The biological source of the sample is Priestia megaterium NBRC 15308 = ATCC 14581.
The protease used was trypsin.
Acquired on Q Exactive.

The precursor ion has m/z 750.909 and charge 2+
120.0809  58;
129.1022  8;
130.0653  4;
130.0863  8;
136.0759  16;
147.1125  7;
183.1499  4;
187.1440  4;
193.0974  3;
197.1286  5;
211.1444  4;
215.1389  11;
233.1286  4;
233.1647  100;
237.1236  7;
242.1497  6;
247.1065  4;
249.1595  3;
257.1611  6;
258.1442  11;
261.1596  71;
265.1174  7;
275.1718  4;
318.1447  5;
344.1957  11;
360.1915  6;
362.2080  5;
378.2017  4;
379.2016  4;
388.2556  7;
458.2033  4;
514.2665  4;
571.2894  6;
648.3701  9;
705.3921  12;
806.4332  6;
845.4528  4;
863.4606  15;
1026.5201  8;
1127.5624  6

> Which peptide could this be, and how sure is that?
IFITYGTGPYLQK
Confidence: secure, 99%

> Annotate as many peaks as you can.
120.0809 F immonium, 129.1022 y1-H2O, 130.0863 y1-NH3, 136.0759 Y immonium, 147.1125 y1, 187.1440 int. IT-CO, 197.1286 int. IT-H2O, 215.1389 int. IT, 233.1647 a2, 237.1236 int. TY-CO, 242.1497 int. LQ, 247.1065 int. TY-H2O, 257.1611 y2-H2O, 258.1442 y2-NH3, 261.1596 b2, 265.1174 int. TY, 275.1718 y2, 318.1447 int. GPY, 344.1957 int. FIT-H2O, 360.1915 int. ITY-H2O, 362.2080 int. FIT, 378.2017 int. ITY, 388.2556 y3, 648.3701 y5, 705.3921 y6, 806.4332 y7, 845.4528 y8-H2O, 863.4606 y8, 1026.5201 y9, 1127.5624 y10

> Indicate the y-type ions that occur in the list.
y1, y2, y3, y5, y6, y7, y8, y9 and y10.

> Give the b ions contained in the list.
b2.